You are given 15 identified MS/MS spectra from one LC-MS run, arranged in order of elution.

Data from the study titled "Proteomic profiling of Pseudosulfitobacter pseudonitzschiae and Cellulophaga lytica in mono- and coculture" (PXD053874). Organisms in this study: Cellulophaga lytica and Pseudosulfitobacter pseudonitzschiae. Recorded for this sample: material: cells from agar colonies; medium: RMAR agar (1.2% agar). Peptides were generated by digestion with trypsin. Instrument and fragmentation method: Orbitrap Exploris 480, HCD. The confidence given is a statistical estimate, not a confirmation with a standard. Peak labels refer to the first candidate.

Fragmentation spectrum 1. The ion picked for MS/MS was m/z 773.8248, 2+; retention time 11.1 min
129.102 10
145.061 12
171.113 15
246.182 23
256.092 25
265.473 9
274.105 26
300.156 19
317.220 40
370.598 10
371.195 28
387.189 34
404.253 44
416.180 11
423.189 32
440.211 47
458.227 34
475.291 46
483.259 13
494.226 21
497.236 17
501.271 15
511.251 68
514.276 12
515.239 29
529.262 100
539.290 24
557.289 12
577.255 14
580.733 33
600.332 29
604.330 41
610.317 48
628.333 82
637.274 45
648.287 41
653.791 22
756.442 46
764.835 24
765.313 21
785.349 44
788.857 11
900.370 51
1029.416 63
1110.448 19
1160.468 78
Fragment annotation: 577.255 = y4, 648.287 = y5, 785.349 = y6, 900.370 = y7, 1029.416 = y8, 1160.468 = y9, 580.733 = y9++, 637.274 = y10++, 145.061 = b2, 274.105 = b3, 387.189 = b4, 256.092 = b3-H2O, 765.313 = precursor-NH3++
ID: GSEIMEDHANC[+71.0371]NR
Chance of being right: 0.90
Observed mass: 1545.635 Da

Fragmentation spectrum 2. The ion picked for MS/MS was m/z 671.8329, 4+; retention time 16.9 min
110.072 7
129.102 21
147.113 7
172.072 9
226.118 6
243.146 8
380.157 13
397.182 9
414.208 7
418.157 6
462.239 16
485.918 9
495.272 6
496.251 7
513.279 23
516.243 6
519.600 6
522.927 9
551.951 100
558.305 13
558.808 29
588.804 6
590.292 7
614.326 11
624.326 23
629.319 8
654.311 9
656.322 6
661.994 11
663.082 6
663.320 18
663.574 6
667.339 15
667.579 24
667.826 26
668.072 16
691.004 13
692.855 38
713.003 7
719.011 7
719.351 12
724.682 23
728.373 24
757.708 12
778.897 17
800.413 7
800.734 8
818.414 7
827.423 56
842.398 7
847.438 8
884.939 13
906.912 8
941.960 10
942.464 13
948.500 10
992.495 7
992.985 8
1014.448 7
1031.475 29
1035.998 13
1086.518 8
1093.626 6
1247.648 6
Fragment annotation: 147.113 = y1, 663.320 = y5, 847.438 = y7, 948.500 = y8, 588.804 = y10++, 1247.648 = y11, 624.326 = y11++, 692.855 = y12++, 462.239 = y12+++, 728.373 = y13++, 485.918 = y13+++, 778.897 = y14++, 519.600 = y14+++, 827.423 = y15++, 551.951 = y15+++, 884.939 = y16++, 590.292 = y16+++, 941.960 = y17++, 992.495 = y18++, 661.994 = y18+++, 1035.998 = y19++, 691.004 = y19+++, 1086.518 = y20++, 724.682 = y20+++, 757.708 = y21+++, 800.413 = y22+++, 172.072 = b2, 414.208 = b4, 513.279 = b5, 614.326 = b6, 1031.475 = b10, 516.243 = b10++, 129.102 = y1-H2O, 818.414 = y15-H2O++, 397.182 = b4-NH3, 495.272 = b5-H2O, 496.251 = b5-NH3, 1014.448 = b10-NH3, 667.339 = precursor-H2O++++, 667.579 = precursor-NH3++++, 243.146 = int(NK), 418.157 = int(STND), 110.072 = immonium H, 667.826 = precursor-NH3++++ 13C, 668.072 = precursor-NH3++++ 13C2, 942.464 = y17++ 13C
ID: GNNKVTSTNDPTAHAEVTAIRDAC[+71.0371]K
Chance of being right: 0.90
Observed mass: 2683.302 Da

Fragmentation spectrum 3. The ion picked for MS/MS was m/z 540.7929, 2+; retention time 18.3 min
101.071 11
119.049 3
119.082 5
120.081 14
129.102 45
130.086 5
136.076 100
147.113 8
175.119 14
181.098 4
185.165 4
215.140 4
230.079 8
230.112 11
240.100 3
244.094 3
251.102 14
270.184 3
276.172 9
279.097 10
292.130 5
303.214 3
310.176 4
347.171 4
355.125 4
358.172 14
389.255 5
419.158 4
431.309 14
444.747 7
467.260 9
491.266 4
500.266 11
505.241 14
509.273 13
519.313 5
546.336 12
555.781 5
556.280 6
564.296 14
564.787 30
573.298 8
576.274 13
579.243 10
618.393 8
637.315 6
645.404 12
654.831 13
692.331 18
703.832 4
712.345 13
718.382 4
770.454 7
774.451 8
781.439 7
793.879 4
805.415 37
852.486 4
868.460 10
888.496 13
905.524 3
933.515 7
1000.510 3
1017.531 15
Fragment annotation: 147.113 = y1, 579.243 = y4, 692.331 = y5, 933.515 = y7, 467.260 = y7++, 276.172 = b2, 389.255 = b3, 805.415 = b6, 129.102 = y1-H2O, 130.086 = y1-NH3, 120.081 = immonium F
ID: FKIIC[+71.0371]EEK
Chance of being right: 0.90
Observed mass: 1079.571 Da
Likely interfering peptide: TQQFAYDYQENEVDKKR (4+), giving 175.119 = y1, 230.112 = b2, 303.214 = y2, 358.172 = b3, 431.309 = y3, 505.241 = b4, 546.336 = y4, 645.404 = y5, 774.451 = y6, 888.496 = y7, 1017.531 = y8

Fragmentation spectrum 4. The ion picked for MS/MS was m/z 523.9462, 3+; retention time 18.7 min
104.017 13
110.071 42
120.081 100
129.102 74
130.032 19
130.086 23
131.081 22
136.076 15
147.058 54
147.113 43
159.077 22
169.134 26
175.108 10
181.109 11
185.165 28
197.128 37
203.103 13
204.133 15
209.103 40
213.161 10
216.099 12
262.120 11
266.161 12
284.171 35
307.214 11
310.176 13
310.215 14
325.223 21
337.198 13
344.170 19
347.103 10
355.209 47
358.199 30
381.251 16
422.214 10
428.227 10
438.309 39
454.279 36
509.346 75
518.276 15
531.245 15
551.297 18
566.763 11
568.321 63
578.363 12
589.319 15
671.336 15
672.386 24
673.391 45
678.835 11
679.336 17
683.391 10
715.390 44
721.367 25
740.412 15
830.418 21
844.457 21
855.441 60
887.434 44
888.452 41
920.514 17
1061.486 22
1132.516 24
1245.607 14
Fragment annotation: 147.113 = y1, 284.171 = y2, 355.209 = y3, 454.279 = y4, 568.321 = y5, 715.390 = y6, 358.199 = y6++, 830.418 = y7, 887.434 = y8, 1061.486 = y9, 531.245 = y9++, 1132.516 = y10, 566.763 = y10++, 1245.607 = y11, 721.367 = y13++, 325.223 = b3, 438.309 = b4, 509.346 = b5, 683.391 = b6, 740.412 = b7, 855.441 = b8, 428.227 = b8++, 129.102 = y1-H2O, 130.086 = y1-NH3, 266.161 = y2-H2O, 337.198 = y3-H2O, 551.297 = y5-NH3, 307.214 = b3-H2O, 518.276 = precursor-NH3+++, 169.134 = int(PV-CO), 181.109 = int(AH-CO), 185.165 = int(VI-CO), 197.128 = int(PV), 209.103 = int(AH), 213.161 = int(VI), 262.120 = int(FN), 310.215 = int(PVI), 347.103 = int(C[+71.0371]GD), 381.251 = int(PVIA), 422.214 = int(NVAH), 110.071 = immonium H, 120.081 = immonium F
ID: KPVIAC[+71.0371]GDFNVAHK
Chance of being right: 0.90
Observed mass: 1568.817 Da

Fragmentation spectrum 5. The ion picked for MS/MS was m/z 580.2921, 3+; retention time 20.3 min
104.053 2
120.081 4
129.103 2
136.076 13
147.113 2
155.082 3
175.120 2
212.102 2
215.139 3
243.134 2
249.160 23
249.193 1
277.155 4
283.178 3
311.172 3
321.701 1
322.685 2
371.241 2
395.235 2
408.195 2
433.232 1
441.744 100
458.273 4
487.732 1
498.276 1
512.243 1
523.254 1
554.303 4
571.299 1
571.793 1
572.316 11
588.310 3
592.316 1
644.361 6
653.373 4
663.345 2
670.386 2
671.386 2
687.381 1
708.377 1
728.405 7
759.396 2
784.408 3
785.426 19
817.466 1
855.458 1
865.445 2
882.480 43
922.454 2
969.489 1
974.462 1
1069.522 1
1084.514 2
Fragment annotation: 147.113 = y1, 554.303 = y5, 653.373 = y6, 784.408 = y7, 855.458 = y8, 969.489 = y9, 1084.514 = y10, 243.134 = b2, 129.103 = y1-H2O, 215.139 = a2, 104.053 = immonium M
ID: IENANLDNAMVGNHVK
Chance of being right: 0.90
Calculated monoisotopic mass: 1737.8468 Da; Share of listed intensity explained: 8%; Backbone bonds with an ion: 8 of 15; Observed mass: 1737.854 Da
Likely interfering peptide: YIPGGVNSPVR (2+), giving 175.120 = y1, 277.155 = b2, 371.241 = y3, 458.273 = y4, 572.316 = y5, 671.386 = y6, 728.405 = y7, 785.426 = y8, 882.480 = y9

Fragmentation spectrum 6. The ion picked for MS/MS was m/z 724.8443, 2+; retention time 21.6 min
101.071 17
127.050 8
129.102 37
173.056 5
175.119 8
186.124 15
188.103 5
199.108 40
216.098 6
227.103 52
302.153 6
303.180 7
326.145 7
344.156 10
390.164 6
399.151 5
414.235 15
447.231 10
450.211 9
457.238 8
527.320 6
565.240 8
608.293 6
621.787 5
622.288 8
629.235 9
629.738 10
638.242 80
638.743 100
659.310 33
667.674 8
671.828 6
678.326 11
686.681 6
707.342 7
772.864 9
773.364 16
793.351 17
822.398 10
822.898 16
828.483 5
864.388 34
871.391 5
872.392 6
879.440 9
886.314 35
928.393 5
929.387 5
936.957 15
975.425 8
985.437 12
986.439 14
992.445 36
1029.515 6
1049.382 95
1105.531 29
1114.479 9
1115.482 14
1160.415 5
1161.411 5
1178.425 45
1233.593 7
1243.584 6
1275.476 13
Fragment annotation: 175.119 = y1, 450.211 = y3, 565.240 = y4, 678.326 = y5, 793.351 = y6, 864.388 = y7, 992.445 = y8, 1105.531 = y9, 1233.593 = y10, 216.098 = b2, 344.156 = b3, 457.238 = b4, 975.425 = y8-NH3, 608.293 = y10-H2O++, 659.310 = y11-NH3++, 326.145 = b3-H2O, 188.103 = a2, 101.071 = immonium Q
ID: NTQLQADLDTC[+71.0371]R
Chance of being right: 0.90
Observed mass: 1447.674 Da
Likely interfering peptide: IGKDIVMAVKEGGPDPDSNAR (3+), giving 414.235 = b4, 447.231 = y4, 527.320 = b5, 871.391 = y8, 985.437 = y10, 1114.479 = y11

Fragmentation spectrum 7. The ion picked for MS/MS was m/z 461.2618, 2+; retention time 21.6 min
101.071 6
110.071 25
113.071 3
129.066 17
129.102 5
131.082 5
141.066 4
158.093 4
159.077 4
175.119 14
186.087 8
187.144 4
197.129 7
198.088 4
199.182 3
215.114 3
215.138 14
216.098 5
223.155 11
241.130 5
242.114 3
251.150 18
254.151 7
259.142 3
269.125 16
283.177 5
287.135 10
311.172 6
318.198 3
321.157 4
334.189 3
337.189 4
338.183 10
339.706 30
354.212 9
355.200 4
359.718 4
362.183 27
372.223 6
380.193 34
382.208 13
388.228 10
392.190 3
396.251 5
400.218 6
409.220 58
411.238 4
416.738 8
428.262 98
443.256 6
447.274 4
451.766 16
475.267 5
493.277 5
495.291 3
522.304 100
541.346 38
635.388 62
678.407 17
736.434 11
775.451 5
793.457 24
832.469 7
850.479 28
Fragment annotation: 175.119 = y1, 338.183 = y2, 409.220 = y3, 522.304 = y4, 635.388 = y5, 318.198 = y5++, 736.434 = y6, 793.457 = y7, 850.479 = y8, 129.066 = b2, 186.087 = b3, 287.135 = b4, 400.218 = b5, 321.157 = y2-NH3, 392.190 = y3-NH3, 359.718 = y6-H2O++, 775.451 = y7-H2O, 388.228 = y7-H2O++, 832.469 = y8-H2O, 416.738 = y8-H2O++, 269.125 = b4-H2O, 382.208 = b5-H2O, 495.291 = b6-H2O, 101.071 = a2, 158.093 = a3, 259.142 = a4, 372.223 = a5, 131.082 = int(GT-CO), 141.066 = int(GT-H2O), 159.077 = int(GT), 187.144 = int(TL-CO), 197.129 = int(TL-H2O), 198.088 = int(GGT-H2O), 215.138 = int(TL), 216.098 = int(GGT)
ID: AGGTLIAYR
Chance of being right: 0.99
Calculated monoisotopic mass: 920.5080 Da; Share of listed intensity explained: 55%; Backbone bonds with an ion: 8 of 8; Observed mass: 920.509 Da
Likely interfering peptide: ELHLPVGR (2+), giving 380.193 = b3, 428.262 = y4, 493.277 = b4, 541.346 = y5, 678.407 = y6

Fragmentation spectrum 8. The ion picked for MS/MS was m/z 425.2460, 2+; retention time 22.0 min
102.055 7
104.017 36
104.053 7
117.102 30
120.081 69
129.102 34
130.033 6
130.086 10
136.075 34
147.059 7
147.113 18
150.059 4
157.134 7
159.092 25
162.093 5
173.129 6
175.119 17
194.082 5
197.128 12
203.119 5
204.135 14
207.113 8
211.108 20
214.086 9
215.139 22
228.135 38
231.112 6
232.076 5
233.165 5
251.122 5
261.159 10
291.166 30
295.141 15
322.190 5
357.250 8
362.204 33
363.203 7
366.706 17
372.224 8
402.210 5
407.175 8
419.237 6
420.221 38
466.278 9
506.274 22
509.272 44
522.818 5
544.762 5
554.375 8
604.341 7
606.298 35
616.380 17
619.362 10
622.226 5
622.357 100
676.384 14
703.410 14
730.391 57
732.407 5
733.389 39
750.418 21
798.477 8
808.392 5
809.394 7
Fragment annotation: 147.113 = y1, 204.135 = y2, 291.166 = y3, 362.204 = y4, 509.272 = y5, 622.357 = y6, 750.418 = y7, 228.135 = b2, 129.102 = y1-H2O, 130.086 = y1-NH3, 604.341 = y6-H2O, 732.407 = y7-H2O, 733.389 = y7-NH3, 366.706 = y7-H2O++, 211.108 = b2-NH3, 233.165 = int(LF-CO), 261.159 = int(LF), 120.081 = immonium F
ID: VQLFASGK
Chance of being right: 0.99
Calculated monoisotopic mass: 848.4756 Da; Share of listed intensity explained: 47%; Backbone bonds with an ion: 7 of 7; Observed mass: 848.477 Da

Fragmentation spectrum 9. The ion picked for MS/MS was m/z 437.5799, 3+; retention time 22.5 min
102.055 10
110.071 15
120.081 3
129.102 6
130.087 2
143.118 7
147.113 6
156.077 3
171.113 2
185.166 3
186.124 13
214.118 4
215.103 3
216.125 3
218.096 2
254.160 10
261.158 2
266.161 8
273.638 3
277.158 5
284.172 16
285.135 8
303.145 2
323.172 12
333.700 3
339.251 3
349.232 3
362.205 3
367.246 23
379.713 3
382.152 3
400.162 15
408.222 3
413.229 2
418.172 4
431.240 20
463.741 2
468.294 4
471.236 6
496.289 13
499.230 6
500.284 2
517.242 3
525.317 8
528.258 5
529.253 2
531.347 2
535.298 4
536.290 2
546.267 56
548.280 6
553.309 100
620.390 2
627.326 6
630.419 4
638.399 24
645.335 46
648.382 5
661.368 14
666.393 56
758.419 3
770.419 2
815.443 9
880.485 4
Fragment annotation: 147.113 = y1, 284.172 = y2, 431.240 = y3, 216.125 = y3++, 546.267 = y4, 273.638 = y4++, 645.335 = y5, 323.172 = y5++, 758.419 = y6, 379.713 = y6++, 815.443 = y7, 408.222 = y7++, 254.160 = b2, 367.246 = b3, 496.289 = b4, 553.309 = b5, 277.158 = b5++, 666.393 = b6, 333.700 = b6++, 880.485 = b8, 129.102 = y1-H2O, 130.087 = y1-NH3, 266.161 = y2-H2O, 413.229 = y3-H2O, 528.258 = y4-H2O, 627.326 = y5-H2O, 463.741 = y8-H2O++, 349.232 = b3-H2O, 535.298 = b5-H2O, 648.382 = b6-H2O, 339.251 = a3, 468.294 = a4, 525.317 = a5, 638.399 = a6, 143.118 = int(GL-CO), 171.113 = int(GL), 215.103 = int(VD), 285.135 = int(FH), 400.162 = int(DFH), 499.230 = int(VDFH), 102.055 = immonium E, 110.071 = immonium H, 120.081 = immonium F
ID: RPIEGLVDFHK
Chance of being right: 0.99
Calculated monoisotopic mass: 1309.7143 Da; Share of listed intensity explained: 86%; Backbone bonds with an ion: 9 of 10; Observed mass: 1309.718 Da

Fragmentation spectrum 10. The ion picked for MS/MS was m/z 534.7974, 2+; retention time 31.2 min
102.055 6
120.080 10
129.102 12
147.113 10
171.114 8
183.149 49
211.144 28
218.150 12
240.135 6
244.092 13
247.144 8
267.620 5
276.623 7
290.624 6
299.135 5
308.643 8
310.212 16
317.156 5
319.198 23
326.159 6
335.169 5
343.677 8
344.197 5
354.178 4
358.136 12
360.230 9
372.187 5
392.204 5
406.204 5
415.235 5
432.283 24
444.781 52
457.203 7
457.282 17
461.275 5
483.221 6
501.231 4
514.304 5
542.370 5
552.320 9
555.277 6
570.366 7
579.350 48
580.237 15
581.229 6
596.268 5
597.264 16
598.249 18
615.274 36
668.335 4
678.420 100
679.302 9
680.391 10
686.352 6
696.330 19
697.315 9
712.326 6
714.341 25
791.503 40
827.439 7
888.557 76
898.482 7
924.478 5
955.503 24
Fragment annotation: 552.320 = y4, 827.439 = y6, 898.482 = y7, 955.503 = y8, 171.114 = b2, 120.080 = immonium F
ID: IGAFQYLTR
Chance of being right: 0.90
Calculated monoisotopic mass: 1067.5764 Da; Share of listed intensity explained: 7%; Backbone bonds with an ion: 4 of 8; Observed mass: 1067.580 Da
Likely interfering peptide: EKNENVPIVFLTAK (3+), giving 147.113 = y1, 218.150 = y2, 319.198 = y3, 372.187 = b3, 432.283 = y4, 501.231 = b4, 579.350 = y5, 615.274 = b5, 678.420 = y6, 714.341 = b6, 791.503 = y7, 888.557 = y8, 924.478 = b8

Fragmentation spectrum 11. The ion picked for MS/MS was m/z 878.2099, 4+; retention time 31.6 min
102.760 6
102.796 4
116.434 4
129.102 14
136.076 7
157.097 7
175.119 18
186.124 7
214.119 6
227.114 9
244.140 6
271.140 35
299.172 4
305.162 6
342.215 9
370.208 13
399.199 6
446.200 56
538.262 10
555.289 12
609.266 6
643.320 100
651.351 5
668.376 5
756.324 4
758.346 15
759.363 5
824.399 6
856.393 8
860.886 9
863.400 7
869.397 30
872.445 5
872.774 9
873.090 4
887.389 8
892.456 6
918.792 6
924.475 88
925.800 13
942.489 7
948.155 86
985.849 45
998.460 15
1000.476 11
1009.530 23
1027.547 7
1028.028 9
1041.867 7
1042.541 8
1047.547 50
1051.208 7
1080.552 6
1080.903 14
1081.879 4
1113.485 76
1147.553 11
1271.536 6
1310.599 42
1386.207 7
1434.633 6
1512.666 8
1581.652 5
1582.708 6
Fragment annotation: 175.119 = y1, 1027.547 = y18++, 1386.207 = y25++, 924.475 = y25+++, 948.155 = y26+++, 985.849 = y27+++, 1009.530 = y28+++, 1047.547 = y29+++, 1080.552 = y30+++, 157.097 = b2, 271.140 = b3, 370.208 = b4, 555.289 = b6, 668.376 = b7, 1051.208 = b30+++, 342.215 = y3-NH3, 538.262 = b6-NH3, 651.351 = b7-NH3, 129.102 = a2, 186.124 = int(VN-CO), 214.119 = int(VN), 299.172 = int(NAI), 399.199 = int(NVNA), 136.076 = immonium Y
ID: GVNVNAIAPGYIATDNTEALRNNPERAESILAR
Chance of being right: 0.90
Calculated monoisotopic mass: 3508.8023 Da; Share of listed intensity explained: 46%; Backbone bonds with an ion: 10 of 32; Observed mass: 3508.810 Da
Likely interfering peptide: SRSDYFLEDGTYFR (2+), giving 244.140 = b2, 446.200 = b4, 609.266 = b5, 643.320 = y5, 758.346 = y6, 887.389 = y7, 998.460 = b8, 1000.476 = y8, 1113.485 = b9, 1310.599 = y10, 1512.666 = y12

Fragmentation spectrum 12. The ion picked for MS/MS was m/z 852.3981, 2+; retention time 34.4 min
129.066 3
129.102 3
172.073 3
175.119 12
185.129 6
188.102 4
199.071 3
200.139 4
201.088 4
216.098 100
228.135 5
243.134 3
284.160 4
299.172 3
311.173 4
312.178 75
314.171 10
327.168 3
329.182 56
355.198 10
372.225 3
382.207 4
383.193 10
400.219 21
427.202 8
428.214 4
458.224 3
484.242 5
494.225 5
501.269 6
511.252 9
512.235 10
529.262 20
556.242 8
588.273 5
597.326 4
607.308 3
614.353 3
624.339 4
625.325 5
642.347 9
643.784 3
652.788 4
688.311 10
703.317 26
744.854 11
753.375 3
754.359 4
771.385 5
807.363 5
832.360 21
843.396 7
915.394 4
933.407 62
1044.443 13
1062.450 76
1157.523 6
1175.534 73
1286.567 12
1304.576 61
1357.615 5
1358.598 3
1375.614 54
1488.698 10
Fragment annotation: 175.119 = y1, 312.178 = y2, 427.202 = y3, 556.242 = y4, 703.317 = y5, 832.360 = y6, 933.407 = y7, 1062.450 = y8, 1175.534 = y9, 588.273 = y9++, 1304.576 = y10, 652.788 = y10++, 1375.614 = y11, 688.311 = y11++, 1488.698 = y12, 744.854 = y12++, 216.098 = b2, 329.182 = b3, 400.219 = b4, 529.262 = b5, 642.347 = b6, 771.385 = b7, 915.394 = y7-H2O, 1044.443 = y8-H2O, 1157.523 = y9-H2O, 1286.567 = y10-H2O, 643.784 = y10-H2O++, 1357.615 = y11-H2O, 1358.598 = y11-NH3, 199.071 = b2-NH3, 311.173 = b3-H2O, 382.207 = b4-H2O, 383.193 = b4-NH3, 511.252 = b5-H2O, 512.235 = b5-NH3, 624.339 = b6-H2O, 625.325 = b6-NH3, 753.375 = b7-H2O, 754.359 = b7-NH3, 188.102 = a2, 372.225 = a4, 501.269 = a5, 614.353 = a6, 843.396 = precursor-H2O++, 185.129 = int(LA), 200.139 = int(NL-CO), 201.088 = int(AE), 228.135 = int(NL), 243.134 = int(EL), 299.172 = int(NLA), 314.171 = int(LAE), 428.214 = int(NLAE)
ID: TNLAELETEFEDHR
Chance of being right: 0.99
Calculated monoisotopic mass: 1702.7798 Da; Share of listed intensity explained: 95%; Backbone bonds with an ion: 12 of 13; Observed mass: 1702.782 Da

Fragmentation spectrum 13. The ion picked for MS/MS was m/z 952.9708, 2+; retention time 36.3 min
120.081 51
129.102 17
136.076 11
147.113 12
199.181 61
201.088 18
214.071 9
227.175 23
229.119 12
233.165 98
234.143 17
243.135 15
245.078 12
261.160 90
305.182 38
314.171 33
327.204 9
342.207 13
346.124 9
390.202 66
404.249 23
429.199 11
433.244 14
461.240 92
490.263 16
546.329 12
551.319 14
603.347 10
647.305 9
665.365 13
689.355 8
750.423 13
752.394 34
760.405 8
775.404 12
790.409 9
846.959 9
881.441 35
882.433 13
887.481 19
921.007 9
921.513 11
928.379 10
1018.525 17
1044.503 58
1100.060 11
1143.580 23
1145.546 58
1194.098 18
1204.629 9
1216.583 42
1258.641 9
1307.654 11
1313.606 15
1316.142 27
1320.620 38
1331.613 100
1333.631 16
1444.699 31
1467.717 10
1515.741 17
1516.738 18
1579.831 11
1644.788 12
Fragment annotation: 147.113 = y1, 234.143 = y2, 305.182 = y3, 404.249 = y4, 551.319 = y5, 665.365 = y6, 752.394 = y7, 881.441 = y8, 1044.503 = y9, 1145.546 = y10, 1216.583 = y11, 1331.613 = y12, 1444.699 = y13, 1515.741 = y14, 1644.788 = y15, 261.160 = b2, 390.202 = b3, 461.240 = b4, 689.355 = b6, 129.102 = y1-H2O, 1313.606 = y12-H2O, 233.165 = a2, 433.244 = a4, 201.088 = int(EA), 229.119 = int(ID), 243.135 = int(LE), 314.171 = int(LEA), 429.199 = int(EAID), 120.081 = immonium F, 136.076 = immonium Y, 1516.738 = y14 13C
ID: FLEAIDATYESNFVASK
Chance of being right: 0.99
Calculated monoisotopic mass: 1903.9204 Da; Share of listed intensity explained: 68%; Backbone bonds with an ion: 15 of 16; Observed mass: 1903.927 Da

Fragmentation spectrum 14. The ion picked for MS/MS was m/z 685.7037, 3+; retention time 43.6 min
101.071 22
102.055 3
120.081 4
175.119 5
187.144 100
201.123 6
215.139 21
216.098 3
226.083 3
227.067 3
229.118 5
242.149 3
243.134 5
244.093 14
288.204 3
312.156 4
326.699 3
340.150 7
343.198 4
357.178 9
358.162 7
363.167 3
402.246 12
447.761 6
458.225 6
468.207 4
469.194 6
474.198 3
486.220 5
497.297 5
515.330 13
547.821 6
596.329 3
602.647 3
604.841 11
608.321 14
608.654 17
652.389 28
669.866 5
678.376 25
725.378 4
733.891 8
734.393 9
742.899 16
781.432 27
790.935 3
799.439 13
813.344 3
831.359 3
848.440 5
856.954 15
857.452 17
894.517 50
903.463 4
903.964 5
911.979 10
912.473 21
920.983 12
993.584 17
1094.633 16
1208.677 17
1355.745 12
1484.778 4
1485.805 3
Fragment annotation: 175.119 = y1, 288.204 = y2, 402.246 = y3, 515.330 = y4, 652.389 = y5, 326.699 = y5++, 781.432 = y6, 894.517 = y7, 447.761 = y7++, 993.584 = y8, 497.297 = y8++, 1094.633 = y9, 547.821 = y9++, 1208.677 = y10, 604.841 = y10++, 1355.745 = y11, 678.376 = y11++, 1484.778 = y12, 742.899 = y12++, 799.439 = y13++, 856.954 = y14++, 920.983 = y15++, 215.139 = b2, 343.198 = b3, 458.225 = b4, 596.329 = y10-NH3++, 669.866 = y11-NH3++, 733.891 = y12-H2O++, 848.440 = y14-NH3++, 911.979 = y15-H2O++, 912.473 = y15-NH3++, 187.144 = a2, 201.123 = int(TV), 216.098 = int(NT), 229.118 = int(DL), 242.149 = int(LQ), 243.134 = int(LE), 244.093 = int(QD), 340.150 = int(DLE-H2O), 357.178 = int(LQD), 358.162 = int(DLE), 363.167 = int(FNT), 486.220 = int(QDLE), 101.071 = immonium Q, 102.055 = immonium E, 120.081 = immonium F, 734.393 = y12-H2O++ 13C, 857.452 = y14++ 13C
ID: TLQDLEFNTVLEHINLR
Chance of being right: 0.99
Calculated monoisotopic mass: 2054.0797 Da; Share of listed intensity explained: 88%; Backbone bonds with an ion: 15 of 16; Observed mass: 2054.089 Da

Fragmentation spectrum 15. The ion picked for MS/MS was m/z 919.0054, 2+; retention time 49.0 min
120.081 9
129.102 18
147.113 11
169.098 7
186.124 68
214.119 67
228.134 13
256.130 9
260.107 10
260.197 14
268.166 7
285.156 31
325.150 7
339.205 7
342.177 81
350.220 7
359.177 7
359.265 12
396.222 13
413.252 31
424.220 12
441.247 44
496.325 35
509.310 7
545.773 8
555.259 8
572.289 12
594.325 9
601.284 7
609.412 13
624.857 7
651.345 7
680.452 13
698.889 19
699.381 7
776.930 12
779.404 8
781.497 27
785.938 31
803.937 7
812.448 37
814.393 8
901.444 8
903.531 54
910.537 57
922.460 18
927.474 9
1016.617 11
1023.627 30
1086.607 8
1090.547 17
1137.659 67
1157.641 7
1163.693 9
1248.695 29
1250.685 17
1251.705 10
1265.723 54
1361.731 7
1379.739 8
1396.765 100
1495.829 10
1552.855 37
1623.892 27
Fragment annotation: 147.113 = y1, 260.197 = y2, 359.265 = y3, 496.325 = y4, 609.412 = y5, 680.452 = y6, 781.497 = y7, 910.537 = y8, 1023.627 = y9, 1137.659 = y10, 1265.723 = y11, 1396.765 = y12, 698.889 = y12++, 1495.829 = y13, 1552.855 = y14, 776.930 = y14++, 1623.892 = y15, 812.448 = y15++, 214.119 = b2, 285.156 = b3, 342.177 = b4, 441.247 = b5, 572.289 = b6, 814.393 = b8, 927.474 = b9, 129.102 = y1-H2O, 1248.695 = y11-NH3, 624.857 = y11-NH3++, 1379.739 = y12-NH3, 803.937 = y15-NH3++, 325.150 = b4-NH3, 424.220 = b5-NH3, 555.259 = b6-NH3, 186.124 = a2, 413.252 = a5, 228.134 = int(NI), 260.107 = int(MQ), 350.220 = int(LHV), 359.177 = int(VMQ)
ID: NVAGVMQNIETALHVLK
Chance of being right: 0.99
Calculated monoisotopic mass: 1835.9928 Da; Share of listed intensity explained: 78%; Backbone bonds with an ion: 15 of 16; Observed mass: 1835.996 Da